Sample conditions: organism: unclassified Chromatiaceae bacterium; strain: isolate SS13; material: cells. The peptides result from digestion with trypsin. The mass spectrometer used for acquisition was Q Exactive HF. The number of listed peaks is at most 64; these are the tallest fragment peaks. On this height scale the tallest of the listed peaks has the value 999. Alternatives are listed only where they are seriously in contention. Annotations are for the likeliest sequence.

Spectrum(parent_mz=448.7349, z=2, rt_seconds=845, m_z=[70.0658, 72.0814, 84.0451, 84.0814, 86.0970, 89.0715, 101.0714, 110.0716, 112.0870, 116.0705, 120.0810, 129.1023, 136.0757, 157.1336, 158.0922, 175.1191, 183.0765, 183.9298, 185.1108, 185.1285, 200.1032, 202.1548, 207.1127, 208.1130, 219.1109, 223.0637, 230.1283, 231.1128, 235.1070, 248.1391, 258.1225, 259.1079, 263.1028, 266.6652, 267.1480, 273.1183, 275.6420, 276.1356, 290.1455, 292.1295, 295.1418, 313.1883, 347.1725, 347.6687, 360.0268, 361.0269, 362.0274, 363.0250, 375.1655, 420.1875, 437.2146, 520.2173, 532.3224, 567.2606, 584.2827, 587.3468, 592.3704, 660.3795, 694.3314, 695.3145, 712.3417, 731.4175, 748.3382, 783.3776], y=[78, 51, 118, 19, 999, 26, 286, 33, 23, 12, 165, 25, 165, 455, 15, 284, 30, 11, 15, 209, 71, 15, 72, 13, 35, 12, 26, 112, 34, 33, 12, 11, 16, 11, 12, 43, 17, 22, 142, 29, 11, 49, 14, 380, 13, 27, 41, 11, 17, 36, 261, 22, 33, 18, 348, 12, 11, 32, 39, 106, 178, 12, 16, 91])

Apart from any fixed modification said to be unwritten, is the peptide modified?
None to report.

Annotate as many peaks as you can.
y1 175.1191 | y2 290.1455 | y3 437.2146 | y4 584.2827 | y5 712.3417 | y6 783.3776 | b2 185.1285 | b3 313.1883 | y1-NH3 158.0922 | y2-NH3 273.1183 | y3-NH3 420.1875 | y4-NH3 567.2606 | y5-H2O 694.3314 | y5-NH3 695.3145 | y5-H2O 2+ 347.6687 | a2 157.1336 | AQ internal 200.1032 | FD-CO internal 235.1070 | QF-CO internal 248.1391 | FD internal 263.1028 | FF-CO internal 267.1480 | QF internal 276.1356 | FF internal 295.1418 | AQF internal 347.1725 | immonium Q-NH3 84.0451 | immonium L/I 86.0970 | immonium Q 101.0714 | immonium R-NH3 112.0870 | immonium F 120.0810

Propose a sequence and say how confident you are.
LAQFFDR (confidence 99%)

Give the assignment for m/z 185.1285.
The signal at m/z 185.1285 corresponds to b2, namely the first 2 residues (LA), charge 1+.

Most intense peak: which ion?
Ion: immonium L/I. m/z: 86.0970. Corresponds to the immonium ion of leucine or isoleucine.